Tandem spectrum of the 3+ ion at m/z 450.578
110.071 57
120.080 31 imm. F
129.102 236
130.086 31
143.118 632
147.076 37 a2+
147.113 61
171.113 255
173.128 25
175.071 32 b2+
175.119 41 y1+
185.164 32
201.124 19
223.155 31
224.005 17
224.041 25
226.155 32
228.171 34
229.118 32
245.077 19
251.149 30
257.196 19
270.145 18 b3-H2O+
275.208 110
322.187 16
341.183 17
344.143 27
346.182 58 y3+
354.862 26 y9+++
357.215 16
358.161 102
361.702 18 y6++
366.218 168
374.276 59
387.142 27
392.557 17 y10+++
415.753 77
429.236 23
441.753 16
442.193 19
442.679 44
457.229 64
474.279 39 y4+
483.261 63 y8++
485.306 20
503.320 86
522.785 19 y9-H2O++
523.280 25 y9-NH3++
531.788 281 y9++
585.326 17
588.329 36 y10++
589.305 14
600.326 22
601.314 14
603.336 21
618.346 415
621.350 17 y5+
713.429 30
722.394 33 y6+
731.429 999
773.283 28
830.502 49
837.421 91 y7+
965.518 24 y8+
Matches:
1. SSLPKDTFKGNR (prob. 99%)
Mods: none
Theoretical neutral mass: 1348.7099 Da
Matched intensity: 18%
Backbone bonds with an ion: 9 of 11
Protein match: Cell division protein FtsA (ftsA, B2ULV3)
Neutral mass: 1348.712 Da
Likely interfering peptide: AVIDEVKK (2+, m/z 451.27): y1+ 147.113, b2+ 171.113, y2+ 275.208, y3+ 374.276, y4+ 503.320, y5+ 618.346, y6+ 731.429, y7+ 830.502

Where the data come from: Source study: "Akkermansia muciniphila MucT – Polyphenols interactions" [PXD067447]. Taxonomy: Akkermansia muciniphila ATCC BAA-835. Sample details: strain: MucT (ATCC BAA-835); material: cells; medium: basal medium; treatment: vehicle control; time: 12 h. The protease used was trypsin. Tandem mass spectra were obtained on Orbitrap Exploris 480 by means of HCD fragmentation.